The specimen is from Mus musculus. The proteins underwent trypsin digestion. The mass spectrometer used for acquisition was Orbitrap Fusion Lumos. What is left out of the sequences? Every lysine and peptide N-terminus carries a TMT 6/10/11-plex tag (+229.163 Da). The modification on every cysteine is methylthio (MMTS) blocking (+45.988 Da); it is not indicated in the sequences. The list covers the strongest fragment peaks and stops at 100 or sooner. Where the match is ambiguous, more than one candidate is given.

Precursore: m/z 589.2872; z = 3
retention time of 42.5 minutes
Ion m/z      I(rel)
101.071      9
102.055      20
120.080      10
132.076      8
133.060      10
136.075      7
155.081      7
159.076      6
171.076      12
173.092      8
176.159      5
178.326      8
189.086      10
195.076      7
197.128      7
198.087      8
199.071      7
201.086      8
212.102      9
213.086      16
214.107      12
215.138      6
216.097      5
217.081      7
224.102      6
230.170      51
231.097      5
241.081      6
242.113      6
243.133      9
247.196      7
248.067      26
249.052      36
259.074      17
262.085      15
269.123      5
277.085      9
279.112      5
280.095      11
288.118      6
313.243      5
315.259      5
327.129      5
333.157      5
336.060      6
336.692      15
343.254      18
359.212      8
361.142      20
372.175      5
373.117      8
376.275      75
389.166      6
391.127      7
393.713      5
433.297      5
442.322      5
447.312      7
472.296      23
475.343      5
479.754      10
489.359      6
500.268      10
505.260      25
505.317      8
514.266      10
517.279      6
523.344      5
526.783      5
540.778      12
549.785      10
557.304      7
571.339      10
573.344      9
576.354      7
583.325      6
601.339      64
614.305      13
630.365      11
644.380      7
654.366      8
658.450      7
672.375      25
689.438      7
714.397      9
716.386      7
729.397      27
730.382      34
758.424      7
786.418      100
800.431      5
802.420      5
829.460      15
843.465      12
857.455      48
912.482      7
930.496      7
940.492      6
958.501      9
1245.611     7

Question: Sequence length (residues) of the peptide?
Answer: 15 amino acid residues.

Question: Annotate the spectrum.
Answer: 133.060 (y1 +N); 280.095 (y2 +M[Oxidation]); 343.254 (b1 +L); 472.296 (b2 +E); 601.339 (b3 +E); 672.375 (b4 +A); 729.397 (b5 +G); 786.418 (b6 +G); 857.455 (b7 +A); 958.501 (b8 +T); 216.097 (y2-CH4SO); 262.085 (y2-H2O); 391.127 (y3-H2O); 583.325 (b3-H2O); 654.366 (b4-H2O); 940.492 (b8-H2O); 315.259 (a1); 573.344 (a3); 644.380 (a4); 758.424 (a6); 829.460 (a7); 101.071 (imm(Q)); 102.055 (imm(E)); 230.170 (tag ion)

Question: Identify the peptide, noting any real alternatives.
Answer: LEEAGGATSAQIEM[Oxidation]N, 99%